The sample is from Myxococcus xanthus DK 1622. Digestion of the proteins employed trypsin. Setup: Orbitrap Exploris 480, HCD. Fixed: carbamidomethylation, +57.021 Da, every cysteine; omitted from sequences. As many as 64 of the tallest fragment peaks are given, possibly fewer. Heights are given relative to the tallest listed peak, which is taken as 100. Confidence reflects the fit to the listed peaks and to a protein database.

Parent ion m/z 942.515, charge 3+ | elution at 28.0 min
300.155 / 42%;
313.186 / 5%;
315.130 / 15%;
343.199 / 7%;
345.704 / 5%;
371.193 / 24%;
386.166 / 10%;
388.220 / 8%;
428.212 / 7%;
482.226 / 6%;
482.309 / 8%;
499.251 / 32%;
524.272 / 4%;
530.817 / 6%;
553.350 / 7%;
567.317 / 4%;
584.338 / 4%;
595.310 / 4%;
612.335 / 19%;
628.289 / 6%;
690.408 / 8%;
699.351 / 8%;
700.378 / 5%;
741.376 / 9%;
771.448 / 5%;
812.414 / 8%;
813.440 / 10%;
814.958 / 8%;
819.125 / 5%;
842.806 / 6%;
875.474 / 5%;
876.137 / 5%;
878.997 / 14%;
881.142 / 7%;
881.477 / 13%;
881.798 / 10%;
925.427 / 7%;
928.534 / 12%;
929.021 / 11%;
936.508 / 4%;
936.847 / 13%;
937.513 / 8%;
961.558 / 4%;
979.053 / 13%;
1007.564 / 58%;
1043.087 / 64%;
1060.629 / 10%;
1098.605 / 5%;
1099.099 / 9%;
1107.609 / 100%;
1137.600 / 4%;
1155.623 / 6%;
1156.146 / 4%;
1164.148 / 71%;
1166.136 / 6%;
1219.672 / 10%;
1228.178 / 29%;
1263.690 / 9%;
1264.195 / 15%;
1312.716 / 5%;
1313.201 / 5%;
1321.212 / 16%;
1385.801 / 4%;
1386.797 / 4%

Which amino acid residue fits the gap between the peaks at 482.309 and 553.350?
A difference of 71.041 is observed; it matches alanine (A), residue mass 71.037.

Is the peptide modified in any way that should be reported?
No, none.

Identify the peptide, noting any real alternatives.
ALDAQLEAGTVQSRPLDVSALHAPLPR (confident)

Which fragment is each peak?
b3: 300.16
int. AQL: 313.19
int. DAQ: 315.13
a4: 343.20
y6(2+): 345.70
b4: 371.19
int. LDAQ: 428.21
b5-NH3: 482.23
y4: 482.31
b5: 499.25
y10(2+): 530.82
y5: 553.35
a6: 584.34
b6-NH3: 595.31
b6: 612.34
y6: 690.41
b7: 741.38
y14(2+): 771.45
b8: 812.41
y15(2+): 814.96
y16(2+): 879.00
y25(3+): 881.14
y25(3+) isotope: 881.48
y17(2+): 928.53
p-H2O(3+): 936.51
p-NH3(3+): 936.85
y9: 961.56
y18(2+): 979.05
y19(2+): 1007.56
y20(2+): 1043.09
y10: 1060.63
y21-H2O(2+): 1098.61
y21-NH3(2+): 1099.10
y21(2+): 1107.61
y22-NH3(2+): 1155.62
y22(2+): 1164.15
y23-NH3(2+): 1219.67
y23(2+): 1228.18
y24(2+): 1263.69
y24(2+) isotope: 1264.20
y25(2+): 1321.21
y13: 1385.80
y13 isotope: 1386.80